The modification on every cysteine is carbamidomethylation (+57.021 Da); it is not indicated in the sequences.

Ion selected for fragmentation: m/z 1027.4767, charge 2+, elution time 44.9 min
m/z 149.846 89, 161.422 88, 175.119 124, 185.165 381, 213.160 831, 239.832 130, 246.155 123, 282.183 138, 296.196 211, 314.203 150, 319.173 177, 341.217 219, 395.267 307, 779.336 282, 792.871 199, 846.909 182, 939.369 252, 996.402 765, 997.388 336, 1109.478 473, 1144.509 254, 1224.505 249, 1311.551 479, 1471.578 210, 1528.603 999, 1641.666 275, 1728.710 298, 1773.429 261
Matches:
  VLLSLGCSDLGCATCQSGR (very strong, 99%)
Mods: only the fixed ones
Elemental formula: C81H140N26O30S3
Calculated mass: 2052.9391 Da
Mass error: -0.1 ppm
Matched intensity: 72%
Cleavages seen: 13 of 18
Protein's organism: Mus musculus
Measured neutral mass: 2052.939 Da
Fragment ions: 175.119 (y1 +R), 319.173 (y3 +SG), 779.336 (y7), 939.369 (y8 +C), 996.402 (y9 +G), 1109.478 (y10 +L), 1224.505 (y11 +D), 1311.551 (y12 +S), 1471.578 (y13 +C), 1528.603 (y14 +G), 1641.666 (y15 +L), 1728.710 (y16 +S), 213.160 (b2 +VL), 395.267 (b4-H2O), 185.165 (a2)

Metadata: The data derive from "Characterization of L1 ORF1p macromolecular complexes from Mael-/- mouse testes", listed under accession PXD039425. This one is from Mus musculus. Anti-ORF1p antibody on Dynabeads M-270 Epoxy, testis extracts; beads dissolved in SDS/DTT, in-solution trypsin digestion, desalting; nanoLC (UltiMate 3000, PicoFrit C18, 3-36% acetonitrile) on Q Exactive; Proteome Discoverer SEQUEST, PSM counts. Proteins were digested with trypsin. The mass spectrometer used was Q Exactive, with HCD as the fragmentation method.